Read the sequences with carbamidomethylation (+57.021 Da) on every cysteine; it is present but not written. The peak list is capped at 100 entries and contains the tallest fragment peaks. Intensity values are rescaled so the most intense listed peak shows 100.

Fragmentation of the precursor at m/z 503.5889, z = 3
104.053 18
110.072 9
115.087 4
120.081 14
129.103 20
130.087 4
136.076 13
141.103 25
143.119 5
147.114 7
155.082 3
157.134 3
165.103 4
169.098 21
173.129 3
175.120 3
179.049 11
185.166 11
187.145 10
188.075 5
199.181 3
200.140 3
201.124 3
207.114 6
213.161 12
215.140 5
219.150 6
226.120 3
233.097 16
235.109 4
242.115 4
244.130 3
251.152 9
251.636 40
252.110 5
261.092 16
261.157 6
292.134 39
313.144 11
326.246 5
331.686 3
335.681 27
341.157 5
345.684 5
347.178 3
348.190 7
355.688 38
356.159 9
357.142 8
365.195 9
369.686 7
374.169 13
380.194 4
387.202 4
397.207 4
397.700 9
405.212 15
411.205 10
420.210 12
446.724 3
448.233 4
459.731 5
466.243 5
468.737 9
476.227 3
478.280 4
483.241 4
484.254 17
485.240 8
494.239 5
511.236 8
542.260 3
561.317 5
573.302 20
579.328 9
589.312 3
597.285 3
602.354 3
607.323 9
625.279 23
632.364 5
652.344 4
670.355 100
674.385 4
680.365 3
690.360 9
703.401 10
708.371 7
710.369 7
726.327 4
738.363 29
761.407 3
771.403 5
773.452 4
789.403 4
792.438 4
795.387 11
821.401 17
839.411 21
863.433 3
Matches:
* MELHNLTPAPGSNK | 0.99
Modified residues: none
Molecular formula: C64H105N19O21S
Precursor mass error: -0.3 ppm
Share of listed intensity explained: 64%
Observed mass: 1507.745 Da
Fragment annotation: 104.053 immonium M; 110.072 immonium H; 129.103 y(1)-H2O; 130.087 y(1)-NH3; 141.103 int(PA-CO); 147.114 y(1); 155.082 int(PG); 169.098 int(PA); 187.145 int(LT-CO); 215.140 int(LT); 226.120 int(APG); 233.097 a(2); 242.115 int(PGS); 244.130 y(2)-NH3; 251.152 int(LH); 251.636 y(5)^2; 252.110 int(HN); 261.092 b(2); 261.157 y(2); 313.144 b(5)^2; 335.681 y(7)^2; 348.190 y(3); 356.159 int(PGSN); 365.195 int(LHN); 369.686 b(6)^2; 380.194 int(ELH); 387.202 y(4)-H2O; 405.212 y(4); 411.205 b(7)-H2O^2; 420.210 b(7)^2; 459.731 b(8)-H2O^2; 466.243 int(HNLT); 468.737 b(8)^2; 478.280 int(LHNL); 483.241 a(4); 484.254 y(5)-H2O; 485.240 y(5)-NH3; 494.239 int(ELHN); 511.236 b(4); 573.302 y(6); 597.285 a(5); 625.279 b(5); 652.344 y(7)-H2O; 670.355 y(7); 680.365 y(13)-H2O^2; 710.369 a(6); 738.363 b(6); 771.403 y(8); 821.401 b(7)-H2O; 839.411 b(7)

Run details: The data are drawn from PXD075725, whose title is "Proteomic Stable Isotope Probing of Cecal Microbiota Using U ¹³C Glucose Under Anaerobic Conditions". Conditions of this sample: organism: mouse cecal microbiota; treatment: 100% U-13C glucose labelling; medium: deoxygenated M9 medium with 0.3 g/L sodium thioglycolate; setting: anaerobic incubation. Digested with trypsin. Measured on Orbitrap Fusion Lumos (HCD).